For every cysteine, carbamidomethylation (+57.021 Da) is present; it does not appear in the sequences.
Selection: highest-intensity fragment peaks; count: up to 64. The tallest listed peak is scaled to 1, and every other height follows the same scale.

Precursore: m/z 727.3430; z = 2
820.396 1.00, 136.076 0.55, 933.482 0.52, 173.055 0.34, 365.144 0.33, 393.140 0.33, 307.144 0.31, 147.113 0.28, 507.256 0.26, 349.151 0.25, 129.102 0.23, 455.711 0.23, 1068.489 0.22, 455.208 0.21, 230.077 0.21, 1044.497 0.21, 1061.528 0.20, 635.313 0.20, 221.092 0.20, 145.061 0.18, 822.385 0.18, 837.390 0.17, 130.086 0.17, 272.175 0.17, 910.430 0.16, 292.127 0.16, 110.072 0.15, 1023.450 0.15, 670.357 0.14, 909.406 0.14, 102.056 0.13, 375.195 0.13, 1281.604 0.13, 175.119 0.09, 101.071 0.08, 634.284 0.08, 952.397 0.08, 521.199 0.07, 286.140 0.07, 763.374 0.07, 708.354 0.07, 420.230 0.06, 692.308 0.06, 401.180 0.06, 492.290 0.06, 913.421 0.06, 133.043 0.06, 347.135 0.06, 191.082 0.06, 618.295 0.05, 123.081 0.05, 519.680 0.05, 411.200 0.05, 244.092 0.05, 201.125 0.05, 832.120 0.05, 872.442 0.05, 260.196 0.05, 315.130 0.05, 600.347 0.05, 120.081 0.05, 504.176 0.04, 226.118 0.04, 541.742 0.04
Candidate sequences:
- [Carbamyl]-EGYQLGQQSLCK, 99%
PTMs: carbamylation on the N-terminus | Molecular formula: C60H96N18O22S | Theoretical neutral mass: 1452.6667 Da | Error: +3.2 ppm | Matched intensity: 65% | From protein: Probable helicase senataxin (SETX, Q7Z333) | Residues whose order the peaks leave open: none
Peak annotations:
ion	m/z
immonium Q	101.07
immonium E	102.06
y1-H2O	129.10
y1-NH3	130.09
immonium C(cam)	133.04
immonium Y	136.08
a1	145.06
y1	147.11
b1	173.06
internal SL	201.13
internal GY	221.09
b2	230.08
internal YQ	292.13
y2	307.14
internal GYQ	349.15
a3	365.14
b3	393.14
internal GQQS	401.18
y3	420.23
b4-NH3	504.18
y4	507.26
b4	521.20
y5-NH3	618.30
b5	634.28
y5	635.31
y6	763.37
y7	820.40
y8	933.48
y9	1061.53

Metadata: Sample species: Homo sapiens. Proteolysis was carried out with trypsin. Frag. method: HCD.